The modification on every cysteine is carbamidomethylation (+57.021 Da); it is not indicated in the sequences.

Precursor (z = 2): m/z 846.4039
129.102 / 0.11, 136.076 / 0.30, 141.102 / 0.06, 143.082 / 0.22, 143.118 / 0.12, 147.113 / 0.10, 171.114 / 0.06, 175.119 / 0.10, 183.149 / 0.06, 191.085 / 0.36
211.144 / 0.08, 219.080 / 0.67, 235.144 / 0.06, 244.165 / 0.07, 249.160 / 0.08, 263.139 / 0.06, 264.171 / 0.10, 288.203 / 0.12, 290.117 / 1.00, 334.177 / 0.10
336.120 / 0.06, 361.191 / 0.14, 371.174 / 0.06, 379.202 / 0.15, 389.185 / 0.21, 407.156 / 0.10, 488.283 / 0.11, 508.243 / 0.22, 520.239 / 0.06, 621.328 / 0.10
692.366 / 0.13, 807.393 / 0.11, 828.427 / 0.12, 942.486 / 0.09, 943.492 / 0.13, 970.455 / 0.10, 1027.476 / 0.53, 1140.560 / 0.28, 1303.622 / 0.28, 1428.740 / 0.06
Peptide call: SMAVYLGYDAIEAM(ox)K(me) (prob. 50%) / SMAVYLGYDAIE(me)AM(ox)K (prob. 15%)
Annotated peaks (first sequence):
mz,ion
136.076,imm(Y)
143.118,y1-H2O
171.114,int(AV)
191.085,a2
219.080,b2
235.144,int(VY-CO)
244.165,y2-CH4SO
263.139,int(VY)
290.117,b3
334.177,int(AVY)
336.120,int(GYD)
361.191,y3-H2O
371.174,b4-H2O
379.202,y3
389.185,b4
407.156,int(GYDA)
508.243,y4
621.328,y5
692.366,y6
807.393,y7
970.455,y8
1027.476,y9
1140.560,y10
1303.622,y11

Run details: Sample conditions: organism: Metallosphaera javensis; material: whole cells; treatment: none (host monoculture). Proteins were cut into peptides with trypsin. MS instrument: Orbitrap Exploris 480 | fragmentation: HCD.